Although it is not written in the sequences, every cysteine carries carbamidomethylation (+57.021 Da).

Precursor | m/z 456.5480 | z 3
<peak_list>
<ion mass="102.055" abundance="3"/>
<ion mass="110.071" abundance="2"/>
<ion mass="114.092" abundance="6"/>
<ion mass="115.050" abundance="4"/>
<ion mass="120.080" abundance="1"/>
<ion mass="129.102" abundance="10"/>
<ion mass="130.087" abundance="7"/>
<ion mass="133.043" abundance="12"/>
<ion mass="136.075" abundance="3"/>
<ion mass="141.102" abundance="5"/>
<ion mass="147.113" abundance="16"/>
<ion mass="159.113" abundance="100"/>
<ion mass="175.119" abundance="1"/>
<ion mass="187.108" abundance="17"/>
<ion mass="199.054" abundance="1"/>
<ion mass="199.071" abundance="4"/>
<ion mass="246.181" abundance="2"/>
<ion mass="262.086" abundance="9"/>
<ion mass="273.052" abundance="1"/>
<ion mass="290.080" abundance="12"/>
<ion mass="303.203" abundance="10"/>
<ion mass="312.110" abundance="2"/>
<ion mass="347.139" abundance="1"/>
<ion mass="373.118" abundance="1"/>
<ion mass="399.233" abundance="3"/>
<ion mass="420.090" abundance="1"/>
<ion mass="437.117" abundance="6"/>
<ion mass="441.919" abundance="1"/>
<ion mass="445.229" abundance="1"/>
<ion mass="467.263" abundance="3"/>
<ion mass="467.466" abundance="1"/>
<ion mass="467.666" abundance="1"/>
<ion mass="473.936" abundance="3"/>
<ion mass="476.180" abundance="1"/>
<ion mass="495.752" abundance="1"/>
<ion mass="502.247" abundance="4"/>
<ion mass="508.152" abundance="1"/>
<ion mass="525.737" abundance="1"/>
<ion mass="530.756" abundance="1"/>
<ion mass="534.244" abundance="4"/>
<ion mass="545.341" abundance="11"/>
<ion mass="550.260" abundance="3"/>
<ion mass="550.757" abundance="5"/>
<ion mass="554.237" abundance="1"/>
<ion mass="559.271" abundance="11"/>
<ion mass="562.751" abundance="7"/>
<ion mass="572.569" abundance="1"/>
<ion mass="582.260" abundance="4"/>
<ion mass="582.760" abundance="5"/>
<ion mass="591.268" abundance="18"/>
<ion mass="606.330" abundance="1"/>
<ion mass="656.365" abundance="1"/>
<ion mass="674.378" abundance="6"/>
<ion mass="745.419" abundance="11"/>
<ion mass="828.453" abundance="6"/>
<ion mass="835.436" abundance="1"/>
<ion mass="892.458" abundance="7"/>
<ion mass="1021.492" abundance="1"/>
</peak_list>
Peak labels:
147.113 y1 +K
246.181 y2 +V
303.203 y3 +G
545.341 y4 +K[+114.0429]
674.378 y5 +E
745.419 y6 +A
892.458 y7 +M[+15.9949]
1021.492 y8 +E
591.268 y9^2+ +C
187.108 b2 +SV
347.139 b3 +C
476.180 b4 +E
129.102 y1-H2O
130.087 y1-NH3
828.453 y7-CH4SO
502.247 y8-H2O^2+
559.271 y9-CH4SO^2+
582.260 y9-H2O^2+
582.760 y9-NH3^2+
159.113 a2
262.086 int. CE-CO
290.080 int. CE
399.233 int. K[+114.0429]GV
437.117 int. CEM[+15.9949]
508.152 int. CEM[+15.9949]A
102.055 imm E
133.043 imm C(cam)
Best hit: SVCEM[+15.9949]AEK[+114.0429]GVK, 99%
Monoisotopic mass: 1366.6221 Da
Precursor mass error: +0.1 ppm
Share of listed intensity explained: 81%
Cleavages seen: 9 of 10
Precursor neutral mass: 1366.622 Da
Residues the ladder does not order: S1-V2

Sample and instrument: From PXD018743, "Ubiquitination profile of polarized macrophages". Sample: Mus musculus. The study profiles protein ubiquitination in mouse macrophages polarized by different stimuli. Macrophages treated with PBS (control), LPS (pro-inflammatory) or IL-4 (alternative stimulation) were subjected to ubiquitin-remnant (K-ε-GG) peptide enrichment and label-free LC-MS/MS, one run per condition. Sample details: material: macrophages; treatment: interleukin-4; extract: K-ε-GG ubiquitin remnant peptide enrichment. Digested with trypsin. Spectra were recorded on Q Exactive using HCD fragmentation.